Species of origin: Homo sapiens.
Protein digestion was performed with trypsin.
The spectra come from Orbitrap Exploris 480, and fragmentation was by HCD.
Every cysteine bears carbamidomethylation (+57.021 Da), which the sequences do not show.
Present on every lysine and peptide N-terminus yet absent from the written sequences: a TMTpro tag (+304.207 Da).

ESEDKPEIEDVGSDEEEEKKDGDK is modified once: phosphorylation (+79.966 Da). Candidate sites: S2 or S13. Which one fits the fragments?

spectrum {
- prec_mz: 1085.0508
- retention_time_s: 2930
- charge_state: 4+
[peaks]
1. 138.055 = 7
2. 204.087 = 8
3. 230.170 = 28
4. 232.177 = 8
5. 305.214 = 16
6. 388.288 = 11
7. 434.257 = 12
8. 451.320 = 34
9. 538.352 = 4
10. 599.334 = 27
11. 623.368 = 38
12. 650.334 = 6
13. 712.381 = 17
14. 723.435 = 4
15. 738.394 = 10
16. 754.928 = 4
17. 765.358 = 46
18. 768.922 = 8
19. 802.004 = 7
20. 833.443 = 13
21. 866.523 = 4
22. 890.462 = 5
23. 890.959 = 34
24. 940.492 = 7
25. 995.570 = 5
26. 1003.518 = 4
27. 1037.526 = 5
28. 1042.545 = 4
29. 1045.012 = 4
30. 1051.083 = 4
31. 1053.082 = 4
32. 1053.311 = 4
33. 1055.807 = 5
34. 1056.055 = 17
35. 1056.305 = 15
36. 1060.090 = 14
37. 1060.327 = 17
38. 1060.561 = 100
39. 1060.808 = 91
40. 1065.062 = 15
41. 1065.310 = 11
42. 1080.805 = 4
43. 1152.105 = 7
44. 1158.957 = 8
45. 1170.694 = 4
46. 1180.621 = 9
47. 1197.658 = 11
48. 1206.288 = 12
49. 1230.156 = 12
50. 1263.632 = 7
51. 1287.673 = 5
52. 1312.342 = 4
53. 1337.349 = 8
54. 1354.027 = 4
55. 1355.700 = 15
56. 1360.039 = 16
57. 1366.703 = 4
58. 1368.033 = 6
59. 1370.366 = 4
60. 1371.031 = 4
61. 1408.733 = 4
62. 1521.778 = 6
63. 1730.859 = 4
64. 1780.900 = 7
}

Evidence: b5++ at 599.334, b4 at 765.358 and b10++ at 890.959. Fits S13. Does not fit S2. Site = S13; peptide = ESEDKPEIEDVGS[+79.9663]DEEEEKKDGDK.

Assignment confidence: secure, 99%
Fragment annotation: y1 (451.320), y3 (623.368), y4 (738.394), y5 (1170.694), y6++ (802.004), y7++ (866.523), y9++ (995.570), y10++ (1060.090), b1 (434.257), b3 (650.334), b4 (765.358), b5 (1197.658), b5++ (599.334), b7++ (712.381), b8++ (768.922), b9++ (833.443), b10 (1780.900), b10++ (890.959), b11++ (940.492), y10-H2O++ (1051.083), y12-H3PO4++ (1152.105), y14-H3PO4++ (1230.156), y15-H3PO4++ (1287.673), y17-H3PO4++ (1408.733), y19-H3PO4++ (1521.778), b13-H3PO4++ (1003.518), parent-H3PO4++++ (1060.561), parent-NH3++++ (1080.805), cleaved tag (305.214), parent-H3PO4++++ 13C (1060.808)